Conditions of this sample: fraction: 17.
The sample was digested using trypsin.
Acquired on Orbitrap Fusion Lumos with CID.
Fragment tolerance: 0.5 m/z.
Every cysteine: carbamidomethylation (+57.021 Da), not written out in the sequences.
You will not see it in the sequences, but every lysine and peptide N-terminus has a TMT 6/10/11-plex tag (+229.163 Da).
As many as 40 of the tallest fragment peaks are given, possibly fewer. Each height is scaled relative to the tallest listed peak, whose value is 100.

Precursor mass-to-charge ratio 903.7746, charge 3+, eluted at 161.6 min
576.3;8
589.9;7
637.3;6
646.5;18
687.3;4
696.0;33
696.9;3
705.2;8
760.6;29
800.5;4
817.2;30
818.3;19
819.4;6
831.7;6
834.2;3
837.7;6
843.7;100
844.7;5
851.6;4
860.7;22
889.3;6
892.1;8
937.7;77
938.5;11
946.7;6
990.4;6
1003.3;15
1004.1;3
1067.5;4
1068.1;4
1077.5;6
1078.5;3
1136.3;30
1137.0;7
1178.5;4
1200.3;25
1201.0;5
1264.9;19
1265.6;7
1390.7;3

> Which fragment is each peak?
y4 (576.3) | b10^2+ (646.5) | b11^2+ (696.0) | y5 (705.2) | b12^2+ (760.6) | b13^2+ (817.2) | y6 (818.3) | y6 isotope (819.4) | b14^2+ (860.7) | y7 (889.3) | b16-H2O^2+ (937.7) | y8 (990.4) | b17^2+ (1003.3) | b18^2+ (1067.5) | y9 (1077.5) | y9 isotope (1078.5) | b19^2+ (1136.3) | b9 (1178.5) | b20^2+ (1200.3) | b21^2+ (1264.9) | b11 (1390.7)

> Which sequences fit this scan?
GVDNTFADELVELSTALEHQEY
Reliability: 99%

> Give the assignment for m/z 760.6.
Identity of m/z 760.6: b12^2+ - the first 12 residues (GVDNTFADELVE), charge 2+.